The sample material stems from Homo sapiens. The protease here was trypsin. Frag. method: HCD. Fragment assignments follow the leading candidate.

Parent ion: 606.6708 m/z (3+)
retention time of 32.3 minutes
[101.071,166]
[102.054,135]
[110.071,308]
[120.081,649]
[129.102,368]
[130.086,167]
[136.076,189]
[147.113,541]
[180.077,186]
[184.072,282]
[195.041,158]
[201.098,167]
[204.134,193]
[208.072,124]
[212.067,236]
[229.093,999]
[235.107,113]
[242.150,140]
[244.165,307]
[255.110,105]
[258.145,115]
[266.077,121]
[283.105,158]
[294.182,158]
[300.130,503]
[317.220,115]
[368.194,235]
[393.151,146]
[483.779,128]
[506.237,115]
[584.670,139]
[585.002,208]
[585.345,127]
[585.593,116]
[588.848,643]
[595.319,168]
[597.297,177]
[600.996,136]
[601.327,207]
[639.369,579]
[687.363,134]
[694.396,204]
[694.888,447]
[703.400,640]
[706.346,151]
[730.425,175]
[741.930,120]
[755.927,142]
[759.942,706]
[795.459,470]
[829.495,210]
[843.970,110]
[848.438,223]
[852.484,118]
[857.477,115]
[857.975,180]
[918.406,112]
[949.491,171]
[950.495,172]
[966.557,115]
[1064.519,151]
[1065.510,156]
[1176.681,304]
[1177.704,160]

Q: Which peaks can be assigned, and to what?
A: 147.11: y1, 317.22: y3, 730.43: y7, 829.50: y8, 966.56: y9, 483.78: y9^2, 1176.68: y11, 588.85: y11^2, 639.37: y12^2, 703.40: y13^2, 759.94: y14^2, 795.46: y15^2, 852.48: y16^2, 229.09: b2, 300.13: b3, 129.10: y1-18, 130.09: y1-17, 694.40: y13-18^2, 694.89: y13-17^2, 843.97: y16-17^2, 212.07: b2-17, 283.11: b3-17, 201.10: a2, 601.00: precursor-17^3, 242.15: LQ internal, 101.07: imm Q, 110.07: imm H, 601.33: precursor-17^3 iso1

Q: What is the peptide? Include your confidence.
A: {"NNALQTPLHVAARN[Deamidated]GLK": 0.99}

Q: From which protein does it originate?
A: Serine/threonine-protein phosphatase 6 regulatory ankyrin repeat subunit B (ANKRD44, Q8N8A2), residues 939 to 955.

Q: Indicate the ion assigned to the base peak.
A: m/z: 229.093 | Ion: b2 | Description: the first 2 residues (NN), charge 1+

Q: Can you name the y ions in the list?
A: y1, y3, y7, y8, y9, y11, y12, y13, y14, y15 and y16.